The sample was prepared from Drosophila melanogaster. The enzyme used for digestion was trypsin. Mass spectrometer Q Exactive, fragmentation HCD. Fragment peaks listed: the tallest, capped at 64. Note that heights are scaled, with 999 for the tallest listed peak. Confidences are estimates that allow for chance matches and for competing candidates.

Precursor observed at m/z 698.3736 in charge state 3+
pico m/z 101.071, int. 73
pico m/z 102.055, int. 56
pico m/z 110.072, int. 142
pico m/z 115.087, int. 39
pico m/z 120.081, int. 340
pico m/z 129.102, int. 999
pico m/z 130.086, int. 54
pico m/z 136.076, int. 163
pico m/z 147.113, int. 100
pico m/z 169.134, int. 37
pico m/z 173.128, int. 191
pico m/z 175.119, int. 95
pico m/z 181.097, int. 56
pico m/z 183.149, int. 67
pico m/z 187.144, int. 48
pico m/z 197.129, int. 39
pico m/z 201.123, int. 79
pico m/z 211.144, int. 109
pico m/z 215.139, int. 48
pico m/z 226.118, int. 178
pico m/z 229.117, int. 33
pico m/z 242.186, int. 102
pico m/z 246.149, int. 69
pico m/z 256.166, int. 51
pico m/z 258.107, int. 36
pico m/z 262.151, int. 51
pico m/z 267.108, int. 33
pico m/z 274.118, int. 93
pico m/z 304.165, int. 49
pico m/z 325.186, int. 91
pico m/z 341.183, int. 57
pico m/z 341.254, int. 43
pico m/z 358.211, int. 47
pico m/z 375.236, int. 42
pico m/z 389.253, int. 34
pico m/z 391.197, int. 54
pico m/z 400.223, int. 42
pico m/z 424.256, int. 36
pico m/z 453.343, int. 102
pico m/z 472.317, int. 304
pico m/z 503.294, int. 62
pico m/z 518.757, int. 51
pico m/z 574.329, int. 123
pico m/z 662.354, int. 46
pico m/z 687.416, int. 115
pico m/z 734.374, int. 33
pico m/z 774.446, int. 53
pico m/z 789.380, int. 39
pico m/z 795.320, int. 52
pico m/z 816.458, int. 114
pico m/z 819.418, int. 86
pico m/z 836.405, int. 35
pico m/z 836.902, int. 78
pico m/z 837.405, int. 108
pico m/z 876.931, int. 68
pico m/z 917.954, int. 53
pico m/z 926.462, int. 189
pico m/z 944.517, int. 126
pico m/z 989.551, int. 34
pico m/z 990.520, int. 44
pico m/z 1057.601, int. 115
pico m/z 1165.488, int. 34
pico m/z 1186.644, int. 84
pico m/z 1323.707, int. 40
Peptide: IKVDGQEHELQELAQISR (prob. 0.99)
Elemental formula: C89H149N27O31
Calculated mass: 2092.0913 Da
Precursor mass error: +3.7 ppm
Bonds covered: 15 of 17
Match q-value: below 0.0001
Taxon: Drosophila melanogaster
Neutral mass: 2092.099 Da
Order not shown by the fragments: G5-E7
Assigned peaks:
101.07 Q immonium
102.06 E immonium
110.07 H immonium
175.12 y1
242.19 b2
262.15 y2
341.25 b3
358.21 y3-NH3
375.24 y3
400.22 y7-NH3 2+
503.29 y4
518.76 b9 2+
574.33 y5
662.35 y11 2+
687.42 y6
816.46 y7
819.42 y14 2+
876.93 y15 2+
917.95 y16-NH3 2+
926.46 y16 2+
944.52 y8
990.52 y17 2+
1057.60 y9
1186.64 y10
1323.71 y11